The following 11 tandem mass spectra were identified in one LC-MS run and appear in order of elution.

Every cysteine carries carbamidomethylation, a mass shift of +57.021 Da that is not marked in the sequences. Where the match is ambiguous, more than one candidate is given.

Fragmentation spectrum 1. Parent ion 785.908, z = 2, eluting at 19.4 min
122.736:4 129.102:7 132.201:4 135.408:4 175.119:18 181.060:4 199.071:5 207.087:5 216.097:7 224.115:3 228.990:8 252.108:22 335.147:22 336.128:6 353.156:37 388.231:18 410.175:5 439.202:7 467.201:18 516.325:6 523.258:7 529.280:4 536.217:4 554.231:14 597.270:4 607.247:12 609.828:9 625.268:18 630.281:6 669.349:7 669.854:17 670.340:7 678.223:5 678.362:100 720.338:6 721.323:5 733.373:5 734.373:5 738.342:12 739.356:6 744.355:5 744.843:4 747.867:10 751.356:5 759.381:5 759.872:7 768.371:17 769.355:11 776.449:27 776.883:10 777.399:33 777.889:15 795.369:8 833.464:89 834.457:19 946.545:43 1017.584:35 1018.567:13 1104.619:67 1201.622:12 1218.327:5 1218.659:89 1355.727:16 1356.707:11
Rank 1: SQHNSALGPYKGGVR (99%)
Chemical formula: C67H107N23O21; Monoisotopic mass: 1569.8012 Da; Intensity explained: 75%; Order taken from the database: S1-Q2, P9-Y10, G12-V14
Fragment matches: 175.119 = y1 | 388.231 = y4 | 516.325 = y5 | 776.449 = y7 | 833.464 = y8 | 946.545 = y9 | 1017.584 = y10 | 1104.619 = y11 | 1218.659 = y12 | 609.828 = y12^2+ | 1355.727 = y13 | 678.362 = y13^2+ | 216.097 = b2 | 353.156 = b3 | 467.201 = b4 | 554.231 = b5 | 625.268 = b6 | 795.369 = b8 | 1201.622 = y12-NH3 | 669.854 = y13-NH3^2+ | 199.071 = b2-NH3 | 335.147 = b3-H2O | 336.128 = b3-NH3 | 536.217 = b5-H2O | 720.338 = b7-H2O | 721.323 = b7-NH3 | 439.202 = a4 | 597.270 = a6 | 777.399 = prec-NH3^2+ | 224.115 = int HN-CO | 252.108 = int HN

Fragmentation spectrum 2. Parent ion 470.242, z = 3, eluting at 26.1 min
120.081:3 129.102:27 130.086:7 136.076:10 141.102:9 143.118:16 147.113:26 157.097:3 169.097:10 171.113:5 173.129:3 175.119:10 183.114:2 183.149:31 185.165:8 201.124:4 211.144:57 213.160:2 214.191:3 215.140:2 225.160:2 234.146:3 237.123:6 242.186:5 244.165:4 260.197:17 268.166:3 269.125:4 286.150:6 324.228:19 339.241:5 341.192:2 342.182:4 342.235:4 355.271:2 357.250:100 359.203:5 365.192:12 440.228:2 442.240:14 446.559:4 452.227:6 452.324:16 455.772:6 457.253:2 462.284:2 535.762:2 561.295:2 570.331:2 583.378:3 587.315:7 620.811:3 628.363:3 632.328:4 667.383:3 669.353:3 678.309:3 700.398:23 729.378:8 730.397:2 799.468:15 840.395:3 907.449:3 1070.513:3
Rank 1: APAVYTKEEWSK (90%)
Chemical formula: C65H97N15O20; Monoisotopic mass: 1407.7034 Da; Intensity explained: 18%; Order taken from the database: A1-P2, A3-V4, T6-K7, E8-W10
Fragment matches: 147.113 = y1 | 234.146 = y2 | 678.309 = y5 | 907.449 = y7 | 1070.513 = y8 | 535.762 = y8^2+ | 620.811 = y10^2+ | 169.097 = b2 | 129.102 = y1-H2O | 130.086 = y1-NH3 | 141.102 = a2 | 136.076 = Imm-Y

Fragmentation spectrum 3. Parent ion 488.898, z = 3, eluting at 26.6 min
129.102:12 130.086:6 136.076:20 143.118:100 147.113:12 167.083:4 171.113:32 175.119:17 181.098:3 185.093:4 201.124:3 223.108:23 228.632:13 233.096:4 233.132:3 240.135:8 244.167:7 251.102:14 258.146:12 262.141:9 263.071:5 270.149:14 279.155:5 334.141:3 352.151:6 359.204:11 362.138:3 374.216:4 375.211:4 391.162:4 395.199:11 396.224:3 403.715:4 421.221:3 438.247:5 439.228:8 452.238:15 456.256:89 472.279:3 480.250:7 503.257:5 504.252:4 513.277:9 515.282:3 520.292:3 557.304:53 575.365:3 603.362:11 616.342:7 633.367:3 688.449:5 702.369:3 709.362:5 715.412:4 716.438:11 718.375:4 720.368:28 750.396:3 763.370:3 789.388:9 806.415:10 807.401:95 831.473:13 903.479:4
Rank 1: M[Oxidation]DVAEPPYDQKR (90%)
Chemical formula: C62H97N17O22S; Monoisotopic mass: 1463.6715 Da; Intensity explained: 13%; Order taken from the database: M1-D2, A4-E5, Y8-K11
Fragment matches: 175.119 = y1 | 709.362 = y5 | 806.415 = y6 | 403.715 = y6^2+ | 903.479 = y7 | 452.238 = y7^2+ | 263.071 = b2 | 362.138 = b3 | 789.388 = y6-NH3 | 395.199 = y6-NH3^2+ | 334.141 = a3 | 136.076 = Imm-Y
Likely co-fragmented peptide: EMVIEAQR [z=2] - 374.216 = y3 | 503.257 = y4 | 616.342 = y5 | 715.412 = y6

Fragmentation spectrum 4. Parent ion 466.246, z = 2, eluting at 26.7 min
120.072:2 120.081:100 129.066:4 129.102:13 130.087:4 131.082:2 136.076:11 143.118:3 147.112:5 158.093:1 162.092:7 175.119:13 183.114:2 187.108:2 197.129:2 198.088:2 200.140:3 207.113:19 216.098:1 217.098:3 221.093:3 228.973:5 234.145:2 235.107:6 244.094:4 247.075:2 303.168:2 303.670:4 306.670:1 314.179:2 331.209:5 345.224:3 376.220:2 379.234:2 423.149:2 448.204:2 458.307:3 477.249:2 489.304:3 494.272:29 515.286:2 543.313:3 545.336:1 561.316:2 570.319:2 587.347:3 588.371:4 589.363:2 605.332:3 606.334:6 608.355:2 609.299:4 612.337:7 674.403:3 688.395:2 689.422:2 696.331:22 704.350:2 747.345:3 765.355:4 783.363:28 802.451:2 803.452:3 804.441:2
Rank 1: NETEIGIR (90%)
Chemical formula: C38H66N12O15; Monoisotopic mass: 930.4771 Da; Intensity explained: 8%; Order taken from the database: N1-E2, G6-I7
Fragment matches: 175.119 = y1 | 345.224 = y3 | 458.307 = y4 | 587.347 = y5 | 688.395 = y6 | 244.094 = b2 | 158.093 = y1-NH3 | 570.319 = y5-NH3 | 216.098 = a2
Likely co-fragmented peptide: FSSDYGVR [z=2] - 235.107 = b2 | 331.209 = y3 | 494.272 = y4 | 609.299 = y5 | 696.331 = y6 | 783.363 = y7

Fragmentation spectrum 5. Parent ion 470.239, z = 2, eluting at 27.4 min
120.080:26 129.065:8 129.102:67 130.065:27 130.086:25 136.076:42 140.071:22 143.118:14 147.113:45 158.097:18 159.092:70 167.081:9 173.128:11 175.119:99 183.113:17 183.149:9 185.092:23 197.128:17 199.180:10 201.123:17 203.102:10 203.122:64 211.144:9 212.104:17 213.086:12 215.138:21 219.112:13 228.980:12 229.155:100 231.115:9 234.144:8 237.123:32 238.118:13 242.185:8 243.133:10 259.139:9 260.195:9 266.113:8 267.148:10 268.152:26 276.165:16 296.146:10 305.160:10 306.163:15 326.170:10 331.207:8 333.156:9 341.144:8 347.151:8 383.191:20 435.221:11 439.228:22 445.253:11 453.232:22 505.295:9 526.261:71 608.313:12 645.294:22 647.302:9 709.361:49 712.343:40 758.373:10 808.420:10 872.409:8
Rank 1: MVTYNVGR (99%)
Chemical formula: C40H66N12O12S; Monoisotopic mass: 938.4644 Da; Intensity explained: 22%; Order taken from the database: V6-G7
Fragment matches: 175.119 = y1 | 331.207 = y3 | 445.253 = y4 | 608.313 = y5 | 709.361 = y6 | 808.420 = y7 | 231.115 = b2 | 296.146 = y5-NH3^2+ | 203.122 = a2 | 136.076 = Imm-Y

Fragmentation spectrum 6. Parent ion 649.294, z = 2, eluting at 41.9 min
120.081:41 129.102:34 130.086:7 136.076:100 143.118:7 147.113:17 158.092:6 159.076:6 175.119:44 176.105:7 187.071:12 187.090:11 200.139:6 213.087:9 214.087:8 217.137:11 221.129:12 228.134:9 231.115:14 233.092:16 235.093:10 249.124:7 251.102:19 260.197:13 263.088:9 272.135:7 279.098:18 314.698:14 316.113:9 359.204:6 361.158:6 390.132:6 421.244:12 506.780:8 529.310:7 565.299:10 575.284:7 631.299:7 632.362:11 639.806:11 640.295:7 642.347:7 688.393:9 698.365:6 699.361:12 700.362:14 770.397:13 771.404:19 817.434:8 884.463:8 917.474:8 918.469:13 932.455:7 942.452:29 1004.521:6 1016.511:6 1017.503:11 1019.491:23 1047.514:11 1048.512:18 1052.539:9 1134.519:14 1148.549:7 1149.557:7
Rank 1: YDSDEADEILK (99%)
Chemical formula: C55H84N12O24; Monoisotopic mass: 1296.5721 Da; Intensity explained: 34%; Order taken from the database: A6-I9
Fragment matches: 147.113 = y1 | 260.197 = y2 | 688.393 = y6 | 817.434 = y7 | 932.455 = y8 | 1019.491 = y9 | 1134.519 = y10 | 279.098 = b2 | 129.102 = y1-H2O | 130.086 = y1-NH3 | 251.102 = a2 | 640.295 = prec-H2O^2+ | 316.113 = int DEA | 136.076 = Imm-Y

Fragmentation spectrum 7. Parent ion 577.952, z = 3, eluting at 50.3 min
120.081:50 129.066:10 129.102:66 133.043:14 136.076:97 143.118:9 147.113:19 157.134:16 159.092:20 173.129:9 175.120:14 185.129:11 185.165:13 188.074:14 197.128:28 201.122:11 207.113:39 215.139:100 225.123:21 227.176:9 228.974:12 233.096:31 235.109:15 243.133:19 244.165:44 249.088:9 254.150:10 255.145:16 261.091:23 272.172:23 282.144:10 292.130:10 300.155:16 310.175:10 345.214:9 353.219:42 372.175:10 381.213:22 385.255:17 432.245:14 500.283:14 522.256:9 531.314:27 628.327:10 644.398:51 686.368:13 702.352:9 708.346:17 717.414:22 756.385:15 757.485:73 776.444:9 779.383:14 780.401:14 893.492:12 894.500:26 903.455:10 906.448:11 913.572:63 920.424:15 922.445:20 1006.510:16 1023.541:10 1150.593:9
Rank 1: IACPFHNIAWSYPR (90%)
Chemical formula: C81H114N22O19S; Monoisotopic mass: 1730.8351 Da; Intensity explained: 22%; Order taken from the database: I1-A2, C3-H6, N7-I8, W10-Y12
Fragment matches: 175.120 = y1 | 272.172 = y2 | 708.346 = y5 | 779.383 = y6 | 1006.510 = y8 | 185.129 = b2 | 255.145 = y2-NH3 | 157.134 = a2 | 120.081 = Imm-F | 133.043 = Imm-C(cam) | 136.076 = Imm-Y | 159.092 = Imm-W
Likely co-fragmented peptide: EIGVIIVSTPK [z=2] - 147.113 = y1 | 243.133 = b2 | 244.165 = y2 | 300.155 = b3 | 345.214 = y3 | 432.245 = y4 | 531.314 = y5 | 644.398 = y6 | 757.485 = y7 | 913.572 = y9

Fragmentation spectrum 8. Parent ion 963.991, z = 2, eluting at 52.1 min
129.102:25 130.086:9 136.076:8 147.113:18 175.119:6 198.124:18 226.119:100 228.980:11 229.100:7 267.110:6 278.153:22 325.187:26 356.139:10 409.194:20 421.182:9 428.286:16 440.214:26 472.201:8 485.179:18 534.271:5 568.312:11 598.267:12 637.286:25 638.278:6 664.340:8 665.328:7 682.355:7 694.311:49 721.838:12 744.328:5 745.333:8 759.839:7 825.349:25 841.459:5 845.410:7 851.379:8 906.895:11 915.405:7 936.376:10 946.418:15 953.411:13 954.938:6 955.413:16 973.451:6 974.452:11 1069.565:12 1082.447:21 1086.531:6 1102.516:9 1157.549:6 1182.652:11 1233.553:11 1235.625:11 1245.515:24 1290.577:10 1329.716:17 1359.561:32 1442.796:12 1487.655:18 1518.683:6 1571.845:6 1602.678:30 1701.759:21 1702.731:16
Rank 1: M[Oxidation]AHEIFIDLANNNPALK (99%)
Chemical formula: C85H135N23O26S; Monoisotopic mass: 1925.9669 Da; Intensity explained: 22%; Order taken from the database: M1-H3, A10-N13, P14-L16
Fragment matches: 147.113 = y1 | 428.286 = y4 | 841.459 = y8 | 1069.565 = y10 | 1182.652 = y11 | 1329.716 = y12 | 1442.796 = y13 | 1571.845 = y14 | 356.139 = b3 | 485.179 = b4 | 598.267 = b5 | 745.333 = b6 | 973.451 = b8 | 1086.531 = b9 | 129.102 = y1-H2O | 130.086 = y1-NH3 | 421.182 = b4-CH4SO | 534.271 = b5-CH4SO

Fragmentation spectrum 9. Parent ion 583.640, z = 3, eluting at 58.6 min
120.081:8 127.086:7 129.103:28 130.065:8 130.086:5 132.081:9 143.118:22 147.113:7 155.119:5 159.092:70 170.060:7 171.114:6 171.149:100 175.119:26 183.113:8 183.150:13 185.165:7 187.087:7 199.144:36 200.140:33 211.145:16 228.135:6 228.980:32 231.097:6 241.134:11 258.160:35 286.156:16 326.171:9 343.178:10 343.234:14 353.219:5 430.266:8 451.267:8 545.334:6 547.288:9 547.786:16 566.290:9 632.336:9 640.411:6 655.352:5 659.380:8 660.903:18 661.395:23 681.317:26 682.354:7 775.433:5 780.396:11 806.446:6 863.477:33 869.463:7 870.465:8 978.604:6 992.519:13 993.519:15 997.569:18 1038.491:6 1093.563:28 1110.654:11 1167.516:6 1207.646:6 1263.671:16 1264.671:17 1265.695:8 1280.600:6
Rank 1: NIIKLEEEVDDLYR (90%)
Chemical formula: C77H125N19O27; Monoisotopic mass: 1747.8992 Da; Intensity explained: 14%; Order taken from the database: N1-I2, I3-K4, L12-Y13
Fragment matches: 175.119 = y1 | 451.267 = y3 | 566.290 = y4 | 681.317 = y5 | 780.396 = y6 | 1038.491 = y8 | 1167.516 = y9 | 1280.600 = y10 | 228.135 = b2 | 200.140 = a2

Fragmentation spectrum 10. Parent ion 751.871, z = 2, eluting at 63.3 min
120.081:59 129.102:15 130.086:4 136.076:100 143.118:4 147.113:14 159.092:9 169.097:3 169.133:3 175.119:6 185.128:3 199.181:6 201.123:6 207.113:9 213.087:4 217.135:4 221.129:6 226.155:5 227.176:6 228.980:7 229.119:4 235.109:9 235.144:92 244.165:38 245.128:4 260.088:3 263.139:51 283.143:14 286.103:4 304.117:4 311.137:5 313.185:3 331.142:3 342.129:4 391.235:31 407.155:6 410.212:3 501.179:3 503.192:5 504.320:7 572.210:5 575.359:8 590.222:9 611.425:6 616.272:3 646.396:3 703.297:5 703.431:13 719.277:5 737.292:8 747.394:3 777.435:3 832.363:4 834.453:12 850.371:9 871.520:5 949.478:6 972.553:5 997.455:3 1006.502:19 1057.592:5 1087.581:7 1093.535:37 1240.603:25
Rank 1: VYFSGDMGAAIFPK (99%)
Chemical formula: C71H103N15O19S; Monoisotopic mass: 1501.7275 Da; Intensity explained: 76%; Order taken from the database: V1-Y2, M7-G8
Fragment matches: 147.113 = y1 | 244.165 = y2 | 391.235 = y3 | 504.320 = y4 | 575.359 = y5 | 646.396 = y6 | 834.453 = y8 | 949.478 = y9 | 1006.502 = y10 | 1093.535 = y11 | 1240.603 = y12 | 263.139 = b2 | 410.212 = b3 | 129.102 = y1-H2O | 130.086 = y1-NH3 | 226.155 = y2-H2O | 245.128 = b2-H2O | 235.144 = a2 | 185.128 = int AI | 207.113 = int FS-CO | 235.109 = int FS | 260.088 = int SGD | 283.143 = int YF-CO | 311.137 = int YF | 313.185 = int GAAI | 331.142 = int MGAA | 407.155 = int FSGD | 120.081 = Imm-F | 136.076 = Imm-Y

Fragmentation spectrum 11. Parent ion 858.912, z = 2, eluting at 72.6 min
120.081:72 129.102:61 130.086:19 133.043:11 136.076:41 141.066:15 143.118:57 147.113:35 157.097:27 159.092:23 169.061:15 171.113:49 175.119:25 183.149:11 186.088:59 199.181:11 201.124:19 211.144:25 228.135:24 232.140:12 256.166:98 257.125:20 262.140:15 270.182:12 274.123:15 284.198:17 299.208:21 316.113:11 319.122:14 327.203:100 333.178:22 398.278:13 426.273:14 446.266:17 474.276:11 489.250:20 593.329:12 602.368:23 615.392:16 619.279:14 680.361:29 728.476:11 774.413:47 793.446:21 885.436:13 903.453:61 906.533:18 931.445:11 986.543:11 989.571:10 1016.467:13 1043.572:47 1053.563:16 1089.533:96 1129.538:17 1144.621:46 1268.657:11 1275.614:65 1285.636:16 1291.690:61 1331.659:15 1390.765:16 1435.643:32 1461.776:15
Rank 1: ANAEDYM[Oxidation]LLSFLADK (99%)
Chemical formula: C76H117N17O26S; Monoisotopic mass: 1715.8076 Da; Intensity explained: 28%; Order taken from the database: A1-N2, D5-Y6
Fragment matches: 147.113 = y1 | 262.140 = y2 | 333.178 = y3 | 446.266 = y4 | 593.329 = y5 | 680.361 = y6 | 793.446 = y7 | 906.533 = y8 | 1053.563 = y9 | 1331.659 = y11 | 186.088 = b2 | 257.125 = b3 | 129.102 = y1-H2O | 130.086 = y1-NH3 | 989.571 = y9-CH4SO | 169.061 = b2-NH3 | 316.113 = int AED | 120.081 = Imm-F | 136.076 = Imm-Y
Likely co-fragmented peptide: GVVAVFTGEELNQIIK [z=2] - 157.097 = b2 | 256.166 = b3 | 327.203 = b4 | 426.273 = b5 | 1043.572 = y9 | 1144.621 = y10 | 1291.690 = y11 | 1390.765 = y12

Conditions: Sample conditions: organism: Metallosphaera javensis; material: whole cells; treatment: none (host monoculture). Digestion enzyme: trypsin. Peptides were fragmented with HCD and the spectra were recorded on Orbitrap Exploris 480.